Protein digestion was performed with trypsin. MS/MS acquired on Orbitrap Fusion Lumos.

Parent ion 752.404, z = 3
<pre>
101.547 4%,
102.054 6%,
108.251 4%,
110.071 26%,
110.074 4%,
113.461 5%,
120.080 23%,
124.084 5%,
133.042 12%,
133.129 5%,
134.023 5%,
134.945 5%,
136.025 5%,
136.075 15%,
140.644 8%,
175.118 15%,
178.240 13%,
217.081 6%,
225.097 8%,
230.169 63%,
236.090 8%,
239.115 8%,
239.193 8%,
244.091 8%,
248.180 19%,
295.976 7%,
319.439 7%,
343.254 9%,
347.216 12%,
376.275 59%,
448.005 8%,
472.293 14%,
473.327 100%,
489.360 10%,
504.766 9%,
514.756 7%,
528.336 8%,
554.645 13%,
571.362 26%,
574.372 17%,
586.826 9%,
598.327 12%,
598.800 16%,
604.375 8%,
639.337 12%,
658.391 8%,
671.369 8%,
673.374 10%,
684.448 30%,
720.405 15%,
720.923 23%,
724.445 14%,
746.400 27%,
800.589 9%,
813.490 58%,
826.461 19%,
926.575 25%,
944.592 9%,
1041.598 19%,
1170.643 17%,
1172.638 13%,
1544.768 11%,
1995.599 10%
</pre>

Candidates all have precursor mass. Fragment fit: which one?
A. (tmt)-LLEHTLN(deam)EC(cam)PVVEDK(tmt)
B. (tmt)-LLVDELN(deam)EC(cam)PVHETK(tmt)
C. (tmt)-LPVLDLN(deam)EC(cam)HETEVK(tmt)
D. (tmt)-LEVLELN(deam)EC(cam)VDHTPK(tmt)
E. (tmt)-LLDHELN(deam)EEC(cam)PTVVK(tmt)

D
Compare the matched b and y ions: 2 for A, 2 for B, 3 for C, 13 for D and 3 for E.

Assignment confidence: confident, 99%
Assignments:
  473.33 y2+
  230.17 intact tag
  376.28 y1+
  813.49 b5+
  684.45 b4+
  746.40 precursor-H2O+++
  110.07 imm H
  571.36 b3+
  926.58 b6+
  826.46 y5+
  1041.60 b7+
  574.37 y3+
  1170.64 b8+
  598.80 y8-H2O++
  472.29 b2+
  133.04 imm C(cam)
  347.22 y4-H2O++
  1544.77 b11+
  343.25 b1+
  239.12 int HT
  102.05 imm E